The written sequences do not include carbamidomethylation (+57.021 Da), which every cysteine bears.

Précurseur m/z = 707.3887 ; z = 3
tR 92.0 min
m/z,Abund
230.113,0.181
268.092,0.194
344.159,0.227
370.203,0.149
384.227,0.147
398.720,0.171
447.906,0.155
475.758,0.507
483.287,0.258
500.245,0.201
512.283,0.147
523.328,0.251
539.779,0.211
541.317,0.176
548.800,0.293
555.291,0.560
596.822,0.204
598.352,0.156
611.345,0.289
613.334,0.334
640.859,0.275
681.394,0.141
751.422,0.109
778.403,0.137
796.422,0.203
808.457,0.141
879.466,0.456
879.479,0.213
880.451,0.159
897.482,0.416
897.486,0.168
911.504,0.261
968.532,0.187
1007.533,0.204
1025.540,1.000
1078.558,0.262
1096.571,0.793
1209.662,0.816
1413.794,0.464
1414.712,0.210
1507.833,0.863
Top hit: QNIQAQLTAGAIAQVIGVNPN
P(correct): 99%
Elemental formula: C91H154N28O30; Monoisotopic mass: 2119.1386 Da; Bond coverage: 11 of 20; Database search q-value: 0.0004; Neutral mass: 2119.144 Da; Specificity: one end was not made by the enzyme; Residues whose order the peaks leave open: Q1-A5, Q6-L7, A13-V15, G17-V18, P20-N21
Explained peaks:
230.113: y2+
344.159: y3+
384.227: internal AIAQ
500.245: y5+
555.291: b5+
613.334: y6+
796.422: b7+
879.466: b8-H2O+
880.451: b8-NH3+
897.482: b8+
911.504: y9+
968.532: b9+
1007.533: b10-H2O+
1025.540: b10+
1078.558: b11-H2O+
1096.571: b11+
1209.662: b12+
1507.833: b15+

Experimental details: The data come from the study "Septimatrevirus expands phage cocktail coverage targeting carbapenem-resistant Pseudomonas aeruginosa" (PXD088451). Protease: trypsin. Data were collected on timsTOF HT.